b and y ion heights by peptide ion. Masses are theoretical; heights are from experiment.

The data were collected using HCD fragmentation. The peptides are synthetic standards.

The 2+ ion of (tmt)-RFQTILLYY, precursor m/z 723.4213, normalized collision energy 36
<182.081, 0.100> = y1
<345.145, 0.160> = y2
<381.727, 0.180> = b4++
<386.271, 0.030> = b1
<438.269, 0.540> = b5++
<494.811, 1.000> = b6++
<533.340, 0.020> = b2
<551.353, 0.430> = b7++
<632.884, 0.080> = b8++
<661.398, 0.010> = b3
<762.446, 0.110> = b4
<875.530, 0.310> = b5
<988.614, 0.540> = b6
<1101.698, 0.320> = b7
<1264.761, 0.030> = b8

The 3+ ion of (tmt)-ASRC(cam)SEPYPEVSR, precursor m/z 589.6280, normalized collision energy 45
<175.119, 1.000> = y1
<262.151, 0.140> = y2
<272.674, 0.130> = b3++
<294.161, 0.070> = y5++
<301.207, 0.140> = b1
<352.689, 0.040> = b4++
<361.219, 0.350> = y3
<388.239, 0.150> = b2
<396.205, 0.100> = b5++
<460.727, 0.470> = b6++
<490.262, 0.140> = y4
<509.253, 0.410> = b7++
<544.340, 0.080> = b3
<587.315, 0.740> = y5
<590.785, 0.340> = b8++
<639.311, 0.050> = b9++
<703.832, 0.140> = b10++
<750.378, 0.160> = y6
<791.403, 0.040> = b5
<847.431, 0.640> = y7
<920.446, 0.120> = b6
<976.473, 0.050> = y8
<1017.498, 0.020> = b7
<1063.505, 0.090> = y9
<1180.562, 0.060> = b8
<1223.536, 0.080> = y10

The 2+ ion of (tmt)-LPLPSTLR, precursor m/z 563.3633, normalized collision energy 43
<175.119, 0.490> = y1
<288.203, 0.080> = y2
<343.254, 0.760> = b1
<389.251, 0.040> = y3
<440.307, 0.120> = b2
<476.283, 0.030> = y4
<553.391, 0.500> = b3
<573.336, 0.270> = y5
<686.420, 0.040> = y6
<737.476, 0.080> = b5
<783.472, 1.000> = y7
<838.524, 0.080> = b6

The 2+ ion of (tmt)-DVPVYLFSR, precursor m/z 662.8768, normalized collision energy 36
<175.119, 0.370> = y1
<262.151, 0.070> = y2
<345.197, 1.000> = b1
<409.219, 0.060> = y3
<444.266, 0.570> = b2
<522.303, 0.050> = y4
<541.318, 0.080> = b3
<640.387, 0.510> = b4
<685.367, 0.080> = y5
<784.435, 0.040> = y6
<803.450, 0.550> = b5
<881.488, 0.630> = y7
<916.534, 0.250> = b6
<980.556, 0.530> = y8
<1063.603, 0.050> = b7
<1150.635, 0.060> = b8

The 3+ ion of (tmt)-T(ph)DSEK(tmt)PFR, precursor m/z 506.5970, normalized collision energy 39
<175.119, 0.430> = y1
<322.187, 0.010> = y2
<388.753, 0.350> = y4++
<411.184, 0.040> = b1
<419.240, 0.180> = y3
<453.274, 0.070> = y5++
<496.790, 1.000> = y6++
<526.211, 0.130> = b2
<550.275, 0.190> = b5++
<554.303, 0.160> = y7++
<613.243, 0.010> = b3
<672.336, 0.040> = b7++
<742.286, 0.020> = b4

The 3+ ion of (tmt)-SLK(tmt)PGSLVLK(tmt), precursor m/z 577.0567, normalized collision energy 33
<317.202, 0.110> = b1
<376.276, 0.290> = y1
<394.276, 1.000> = b3++
<394.776, 0.280> = y5++
<430.286, 0.070> = b2
<442.802, 0.030> = b4++
<471.313, 0.130> = b5++
<471.813, 0.090> = y7++
<489.360, 0.400> = y2
<514.829, 0.320> = b6++
<571.371, 0.690> = b7++
<588.428, 0.240> = y3
<620.905, 0.480> = b8++
<650.442, 0.110> = y8++
<677.447, 0.180> = b9++
<701.512, 0.070> = y4
<706.984, 0.090> = y9++
<788.544, 0.360> = y5
<845.566, 0.020> = y6
<941.618, 0.010> = b5
<942.619, 0.240> = y7